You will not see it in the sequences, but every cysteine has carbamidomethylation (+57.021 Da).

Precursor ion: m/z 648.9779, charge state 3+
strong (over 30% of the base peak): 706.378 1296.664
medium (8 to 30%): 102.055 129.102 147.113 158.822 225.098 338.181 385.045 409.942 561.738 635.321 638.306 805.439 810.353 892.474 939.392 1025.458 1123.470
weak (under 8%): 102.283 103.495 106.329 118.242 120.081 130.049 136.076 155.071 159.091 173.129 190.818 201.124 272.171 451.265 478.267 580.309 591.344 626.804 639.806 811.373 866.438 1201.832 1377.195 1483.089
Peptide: SHILEDDENSVDISMLK
Match probability: 99%
Formula: C81H133N21O32S; Calculated mass: 1943.9146 Da; Error: -1.4 ppm; Explained intensity: 60%; Backbone bonds with an ion: 12 of 16; Neutral mass: 1943.912 Da
Explained peaks: 706.38 y(6); 805.44 y(7); 225.10 b(2); 892.47 y(8); 129.10 y(1)-H2O; 810.35 b(7); 939.39 b(8); 338.18 b(3); 102.06 E immonium; 147.11 y(1); 1123.47 b(10)-NH3; 561.74 b(10)-H2O++; 451.27 b(4); 201.12 internal-IS; 591.34 y(5); 173.13 internal-IS-CO; 478.27 y(4); 580.31 b(5)

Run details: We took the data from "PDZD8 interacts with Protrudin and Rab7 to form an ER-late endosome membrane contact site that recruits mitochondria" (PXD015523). Species of origin: Homo sapiens. The sample: strain: HCT116; material: cells; treatment: DSP crosslinking; extract: immunoprecipitation, on-bead tryptic digest. The proteins were cleaved with trypsin. Note that the instrument was Q Exactive Plus. Charge deconvolution was applied to those fragments whose charge was readable.